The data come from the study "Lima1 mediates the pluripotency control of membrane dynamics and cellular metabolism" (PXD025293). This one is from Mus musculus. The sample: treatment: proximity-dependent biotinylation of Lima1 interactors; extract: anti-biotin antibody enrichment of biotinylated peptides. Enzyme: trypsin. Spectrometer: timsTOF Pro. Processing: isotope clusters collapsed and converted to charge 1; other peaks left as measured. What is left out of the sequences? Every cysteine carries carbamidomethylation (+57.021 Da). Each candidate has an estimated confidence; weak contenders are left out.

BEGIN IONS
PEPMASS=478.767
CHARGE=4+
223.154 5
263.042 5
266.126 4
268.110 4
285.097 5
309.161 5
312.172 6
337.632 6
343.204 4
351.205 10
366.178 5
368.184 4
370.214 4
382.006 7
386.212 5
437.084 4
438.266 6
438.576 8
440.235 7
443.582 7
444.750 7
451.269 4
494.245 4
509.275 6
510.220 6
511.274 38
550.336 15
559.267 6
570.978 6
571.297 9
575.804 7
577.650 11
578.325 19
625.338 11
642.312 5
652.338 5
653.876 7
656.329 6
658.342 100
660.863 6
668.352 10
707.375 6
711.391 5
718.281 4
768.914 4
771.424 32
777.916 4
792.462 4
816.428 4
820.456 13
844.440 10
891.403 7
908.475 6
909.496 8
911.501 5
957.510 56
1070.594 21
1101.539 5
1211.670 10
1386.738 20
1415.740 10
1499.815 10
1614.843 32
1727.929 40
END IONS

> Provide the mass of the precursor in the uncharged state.
1911.039 Da = 4 × (m/z − 1.00728).

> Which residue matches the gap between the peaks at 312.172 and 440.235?
The gap comes to 128.063. The residue that fits is glutamine (Q), residue mass 128.059.

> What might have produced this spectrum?
AILDLHVLEHLFAQHR 99%

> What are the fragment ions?
658.342  y5+
1727.929  y14+
511.274  y4+
771.424  y6+
1614.843  y13+
1386.738  y11+
625.338  y10++
1499.815  y12+
440.235  y3+
575.804  y9++
312.172  y2+
908.475  y7+
438.266  b8++
366.178  internal-DLH
386.212  y6++
494.245  y4-NH3+
266.126  internal-QH

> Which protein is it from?
Tyrosine-protein kinase JAK3 (Jak3, Q62137), residues 127 to 142.